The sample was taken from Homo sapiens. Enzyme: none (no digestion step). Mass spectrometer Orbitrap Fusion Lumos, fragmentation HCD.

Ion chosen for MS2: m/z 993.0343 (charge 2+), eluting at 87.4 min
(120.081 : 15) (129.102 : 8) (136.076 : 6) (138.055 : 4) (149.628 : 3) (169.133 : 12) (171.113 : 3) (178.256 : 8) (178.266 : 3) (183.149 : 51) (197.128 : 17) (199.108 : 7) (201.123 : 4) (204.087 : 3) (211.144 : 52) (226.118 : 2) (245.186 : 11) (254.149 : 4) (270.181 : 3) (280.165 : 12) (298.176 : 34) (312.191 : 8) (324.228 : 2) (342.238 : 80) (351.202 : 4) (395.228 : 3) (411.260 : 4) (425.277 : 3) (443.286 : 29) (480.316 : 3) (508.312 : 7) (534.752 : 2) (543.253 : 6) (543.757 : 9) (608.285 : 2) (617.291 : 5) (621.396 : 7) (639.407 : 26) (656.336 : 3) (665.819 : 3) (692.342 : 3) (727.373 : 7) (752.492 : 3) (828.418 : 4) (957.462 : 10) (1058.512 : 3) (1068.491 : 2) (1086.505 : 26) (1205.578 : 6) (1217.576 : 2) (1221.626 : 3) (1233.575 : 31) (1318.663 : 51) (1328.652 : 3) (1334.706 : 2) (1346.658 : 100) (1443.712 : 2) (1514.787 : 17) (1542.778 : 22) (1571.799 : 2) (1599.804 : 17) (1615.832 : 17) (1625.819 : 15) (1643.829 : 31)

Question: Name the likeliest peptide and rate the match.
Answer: GERAELATEEFLPVTPIL
How sure: 0.99
Other possibilities: none found

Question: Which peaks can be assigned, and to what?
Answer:
245.186  y2
342.238  y3
443.286  y4
639.407  y6
752.492  y7
543.253  b5
656.336  b6
727.373  b7
828.418  b8
957.462  b9
1086.505  b10
543.757  b10^2
1233.575  b11
617.291  b11^2
1346.658  b12
1443.712  b13
1542.778  b14
1643.829  b15
324.228  y3-18
425.277  y4-18
621.396  y6-18
1068.491  b10-18
534.752  b10-18^2
608.285  b11-18^2
1328.652  b12-18
1625.819  b15-18
1058.512  a10
1205.578  a11
1318.663  a12
1514.787  a14
1615.832  a15
169.133  int PV-28
171.113  int TP-28
183.149  int LP-28
197.128  int PV
199.108  int TP
201.123  int VT
211.144  int LP
280.165  int PVT-18
298.176  int PVT
312.191  int TPI
395.228  int PVTP
411.260  int LPVT
508.312  int PVTPI
120.081  immonium F

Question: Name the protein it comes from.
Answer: 26S proteasome non-ATPase regulatory subunit 2 (PSMD2, Q13200), residues 877 to 894.

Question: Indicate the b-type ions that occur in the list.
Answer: b5, b6, b7, b8, b9, b10, b11, b12, b13, b14 and b15.

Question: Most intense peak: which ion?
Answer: Ion b12 is the peak at m/z 1346.658: the first 12 residues (GERAELATEEFL), charge 1+.